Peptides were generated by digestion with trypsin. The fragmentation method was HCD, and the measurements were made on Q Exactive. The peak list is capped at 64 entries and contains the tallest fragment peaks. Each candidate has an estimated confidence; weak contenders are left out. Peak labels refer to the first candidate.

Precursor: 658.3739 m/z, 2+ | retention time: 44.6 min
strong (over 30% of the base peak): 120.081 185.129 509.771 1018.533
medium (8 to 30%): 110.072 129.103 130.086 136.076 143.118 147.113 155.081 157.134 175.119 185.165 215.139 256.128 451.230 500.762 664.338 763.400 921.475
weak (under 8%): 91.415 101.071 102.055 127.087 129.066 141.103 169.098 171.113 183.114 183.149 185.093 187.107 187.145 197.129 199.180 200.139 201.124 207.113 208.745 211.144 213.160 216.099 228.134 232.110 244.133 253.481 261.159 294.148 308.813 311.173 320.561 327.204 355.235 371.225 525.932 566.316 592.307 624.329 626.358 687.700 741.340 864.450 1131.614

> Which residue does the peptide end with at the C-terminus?
R (arginine).

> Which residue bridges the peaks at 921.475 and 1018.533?
Gap: 97.058 | Match: proline (P) | Residue mass: 97.053

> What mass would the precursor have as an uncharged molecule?
Computed: 1314.733 Da. Method: (m/z − 1.00728) × 2.

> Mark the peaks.
  175.119 y1 +R
  451.230 y3 +FE
  664.338 y5 +NV
  763.400 y6 +V
  864.450 y7 +T
  921.475 y8 +G
  1018.533 y9 +P
  509.771 y9^2
  1131.614 y10 +I
  566.316 y10^2
  185.129 b2 +IA
  500.762 y9-18^2
  157.134 a2
  127.087 internal PG-28
  155.081 internal PG
  183.114 internal TV-18
  183.149 internal IP-28
  201.124 internal TV
  211.144 internal IP
  256.128 internal PGT
  102.055 imm E
  120.081 imm F

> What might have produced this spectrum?
  IAIPGTVNVFER	0.99

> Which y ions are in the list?
y1, y3, y5, y6, y7, y8, y9 and y10.

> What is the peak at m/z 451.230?
The ion y3 accounts for m/z 451.230: the last 3 residues (FER), charge 1+.

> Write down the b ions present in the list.
b2.